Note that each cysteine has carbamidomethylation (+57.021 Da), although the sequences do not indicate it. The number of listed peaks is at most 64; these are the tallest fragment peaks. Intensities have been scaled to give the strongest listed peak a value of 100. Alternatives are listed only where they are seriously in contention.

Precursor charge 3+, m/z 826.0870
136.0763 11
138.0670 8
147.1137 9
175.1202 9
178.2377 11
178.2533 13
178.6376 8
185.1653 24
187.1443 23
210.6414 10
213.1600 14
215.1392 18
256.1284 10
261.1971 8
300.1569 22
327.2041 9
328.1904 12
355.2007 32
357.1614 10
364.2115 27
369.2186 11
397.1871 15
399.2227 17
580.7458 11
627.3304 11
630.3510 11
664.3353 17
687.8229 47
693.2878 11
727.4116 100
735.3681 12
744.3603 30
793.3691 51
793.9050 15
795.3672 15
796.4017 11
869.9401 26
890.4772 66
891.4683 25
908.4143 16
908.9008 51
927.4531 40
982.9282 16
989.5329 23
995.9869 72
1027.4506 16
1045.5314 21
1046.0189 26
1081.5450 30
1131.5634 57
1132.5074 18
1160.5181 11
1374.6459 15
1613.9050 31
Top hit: TLTAVHDAWLDELVYPAEVVGR plus a sodium ion in place of a proton (+21.982 Da), site not determined
Confidence: probable
Protein: Small ribosomal subunit protein eS7 (rps-7, Q23312) | Position in protein: 121-142 | Species: Caenorhabditis elegans | Neutral mass: 2475.239 Da
Annotated peaks: 136.08 immonium Y, 175.12 y1, 185.17 int. LV-CO, 187.14 a2, 213.16 int. LV, 215.14 b2, 300.16 int. AEV, 328.19 int. EVV, 355.20 y7-H2O^2, 364.21 y7^2, 369.22 b4-H2O, 399.22 int. AEVV, 627.33 y11^2, 630.35 y6, 687.82 b12^2, 727.41 y7, 735.37 b13-H2O^2, 744.36 b13^2, 793.91 b14^2, 869.94 y15^2, 890.48 y8, 927.45 y16^2, 989.53 y9, 995.99 y17^2, 1045.53 y18^2, 1131.56 y20^2, 1374.65 b12

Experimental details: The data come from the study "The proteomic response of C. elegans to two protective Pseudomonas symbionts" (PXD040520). In terms of species, the sample is from Caenorhabditis elegans. The sample: material: whole body; genotype: wild type; treatment: Escherichia coli OP50 (control); time: 12 h post L4 (young adult); medium: peptone-free medium plates. Digestion protease: trypsin. Fragmentation by HCD; spectra measured on Orbitrap Fusion Lumos.